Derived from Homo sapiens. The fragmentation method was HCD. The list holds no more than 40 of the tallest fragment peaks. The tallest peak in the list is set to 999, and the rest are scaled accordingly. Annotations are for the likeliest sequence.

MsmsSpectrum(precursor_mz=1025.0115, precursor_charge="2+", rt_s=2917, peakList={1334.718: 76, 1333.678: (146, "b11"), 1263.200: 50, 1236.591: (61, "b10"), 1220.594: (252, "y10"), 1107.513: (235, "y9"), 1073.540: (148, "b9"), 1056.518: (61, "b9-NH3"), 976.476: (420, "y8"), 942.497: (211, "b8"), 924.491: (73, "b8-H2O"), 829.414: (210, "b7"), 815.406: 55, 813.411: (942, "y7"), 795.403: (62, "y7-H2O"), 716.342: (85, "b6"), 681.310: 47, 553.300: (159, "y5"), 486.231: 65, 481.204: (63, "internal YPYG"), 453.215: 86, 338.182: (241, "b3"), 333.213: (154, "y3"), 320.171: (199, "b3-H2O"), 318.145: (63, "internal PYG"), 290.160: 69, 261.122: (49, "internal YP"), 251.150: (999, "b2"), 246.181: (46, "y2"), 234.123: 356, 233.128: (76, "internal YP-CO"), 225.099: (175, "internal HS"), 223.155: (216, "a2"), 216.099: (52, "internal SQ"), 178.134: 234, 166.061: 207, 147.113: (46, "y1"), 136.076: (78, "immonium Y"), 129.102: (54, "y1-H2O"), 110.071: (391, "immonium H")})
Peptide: LHSYSQLLMYPYGYSVK
Estimated probability: 99%
Chemical formula: C97H141N21O26S | Error: +0.3 ppm | Matched intensity: 83% | Cleavages seen: 12 of 16 | From protein: Carboxypeptidase A4 (CPA4, Q9UI42) | Neutral mass: 2048.008 Da